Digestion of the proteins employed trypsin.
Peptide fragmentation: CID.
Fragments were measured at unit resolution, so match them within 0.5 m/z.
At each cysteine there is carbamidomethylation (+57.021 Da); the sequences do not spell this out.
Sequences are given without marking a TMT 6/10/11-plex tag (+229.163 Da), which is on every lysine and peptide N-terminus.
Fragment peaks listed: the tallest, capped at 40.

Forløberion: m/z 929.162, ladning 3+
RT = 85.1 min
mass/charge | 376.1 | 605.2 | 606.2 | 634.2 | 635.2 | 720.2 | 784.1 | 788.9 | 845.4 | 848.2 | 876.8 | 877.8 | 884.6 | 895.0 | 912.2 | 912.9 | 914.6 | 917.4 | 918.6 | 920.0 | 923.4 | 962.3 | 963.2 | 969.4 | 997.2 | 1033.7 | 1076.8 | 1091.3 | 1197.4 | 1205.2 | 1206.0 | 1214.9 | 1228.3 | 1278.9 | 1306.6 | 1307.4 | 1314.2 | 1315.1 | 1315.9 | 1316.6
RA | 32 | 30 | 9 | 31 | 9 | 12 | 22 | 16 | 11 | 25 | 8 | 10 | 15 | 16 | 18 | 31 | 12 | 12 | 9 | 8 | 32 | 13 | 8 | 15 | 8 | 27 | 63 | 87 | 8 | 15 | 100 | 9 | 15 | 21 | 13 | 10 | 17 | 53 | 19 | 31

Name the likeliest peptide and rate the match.
TSTDFSEVIKQELEDNDK - 0.99

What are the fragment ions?
376.1 y1+, 605.2 y3+, 720.2 y4+, 962.3 y6+, 1091.3 y7+, 788.9 y9++, 845.4 y10++, 895.0 y11++, 1076.8 y14++, 1228.3 y17++, 634.2 b4+, 997.2 b7+, 848.2 b11++, 912.9 b12++, 1033.7 b14++, 1206.0 b17++, 784.1 b10++ or y16-H2O+++, 969.4 b13++ or a7+, 923.4 parent-H2O+++, 606.2 y3+ M+1, 635.2 b4+ M+1, 963.2 y6+ M+1

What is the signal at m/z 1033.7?
m/z 1033.7 = b14++; the first 14 residues (TSTDFSEVIKQELE), charge 2+.

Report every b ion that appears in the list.
b4, b7, b11, b12, b14 and b17.

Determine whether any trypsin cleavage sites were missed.
The peptide has 1, after K10.